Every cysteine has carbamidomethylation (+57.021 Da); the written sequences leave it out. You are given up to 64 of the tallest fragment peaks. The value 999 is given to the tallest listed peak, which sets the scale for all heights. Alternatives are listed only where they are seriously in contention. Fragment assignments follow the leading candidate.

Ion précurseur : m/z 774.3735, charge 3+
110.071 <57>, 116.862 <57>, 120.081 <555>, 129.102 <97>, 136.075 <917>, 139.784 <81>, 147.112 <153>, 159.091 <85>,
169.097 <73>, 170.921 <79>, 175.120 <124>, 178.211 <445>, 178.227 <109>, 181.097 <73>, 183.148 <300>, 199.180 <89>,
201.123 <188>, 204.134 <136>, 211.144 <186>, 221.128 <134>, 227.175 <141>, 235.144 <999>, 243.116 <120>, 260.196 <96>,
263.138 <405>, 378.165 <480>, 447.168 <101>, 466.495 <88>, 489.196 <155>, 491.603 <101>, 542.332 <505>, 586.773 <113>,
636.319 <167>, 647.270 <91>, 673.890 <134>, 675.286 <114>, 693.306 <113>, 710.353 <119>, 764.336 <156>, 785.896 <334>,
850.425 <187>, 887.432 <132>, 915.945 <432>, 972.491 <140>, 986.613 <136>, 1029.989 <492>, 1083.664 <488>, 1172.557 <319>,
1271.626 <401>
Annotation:
147.112 y1
204.134 y2
693.306 y7
764.336 y8
1172.557 y12
586.773 y12++
1271.626 y13
636.319 y13++
785.896 y15++
850.425 y16++
915.945 y17++
972.491 y18++
1029.989 y19++
263.138 b2
378.165 b3
129.102 y1-H2O
675.286 y7-H2O
235.144 a2
447.168 int MEW
489.196 int DIME
110.071 imm. H
136.075 imm. Y
159.091 imm. W
Top candidate: YVDIMEWLVGTHLATGESDGK, 0.99
PTMs: none
Chemical formula: C103H157N25O34S
Calculated monoisotopic mass: 2320.1045 Da
Intensity explained: 59%
Backbone bonds with an ion: 11 of 20
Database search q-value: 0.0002
Order taken from the database: Y1-V2, W7-L8, G10-L13, T15-D19

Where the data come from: Sample details: run type: standard; material: synthetic tryptic peptide pool. Fragment spectra were generated by HCD and measured on Orbitrap Fusion ETD. Source: synthetic peptides.